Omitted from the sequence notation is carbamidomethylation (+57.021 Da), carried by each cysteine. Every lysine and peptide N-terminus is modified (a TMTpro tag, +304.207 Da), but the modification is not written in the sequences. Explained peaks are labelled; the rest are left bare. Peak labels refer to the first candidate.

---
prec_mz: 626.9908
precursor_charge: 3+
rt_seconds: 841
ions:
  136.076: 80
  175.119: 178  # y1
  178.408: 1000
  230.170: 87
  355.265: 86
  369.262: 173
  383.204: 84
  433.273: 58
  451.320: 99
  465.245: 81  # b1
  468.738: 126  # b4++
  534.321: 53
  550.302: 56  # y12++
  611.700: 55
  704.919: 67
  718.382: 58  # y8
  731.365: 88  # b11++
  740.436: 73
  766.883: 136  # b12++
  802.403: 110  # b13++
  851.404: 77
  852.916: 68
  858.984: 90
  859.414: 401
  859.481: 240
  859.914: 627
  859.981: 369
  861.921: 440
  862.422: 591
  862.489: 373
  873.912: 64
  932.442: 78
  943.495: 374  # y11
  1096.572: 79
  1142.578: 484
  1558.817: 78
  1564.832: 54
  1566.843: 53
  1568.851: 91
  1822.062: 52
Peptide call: CWERPGAGSVGAATR
Estimated probability: 0.99
PTMs: only the fixed ones
Elemental formula: C73[13C]7H128N24[15N]2O24S
Mass error: +0.8 ppm
Explained intensity: 16%
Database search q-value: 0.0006
From protein: E3 ubiquitin-protein ligase TRIM7 (TRIM7, Q9C029)
Protein positions: 56-70
Order not shown by the fragments: W2-E3, P5-A7, G8-G11

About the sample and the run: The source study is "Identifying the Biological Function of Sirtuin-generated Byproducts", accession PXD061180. Sample from Homo sapiens. Sample conditions: strain: HCT116; material: cell lysate; extract: soluble fraction after 48-58 °C heat gradient; multiplexed treatments: water control, O-acetyl-ADP-ribose, ADP-ribose, nicotinamide, NAD, AMP (1 mM each). enzyme=trypsin. Tandem mass spectra were obtained on Orbitrap Fusion Lumos by means of HCD fragmentation.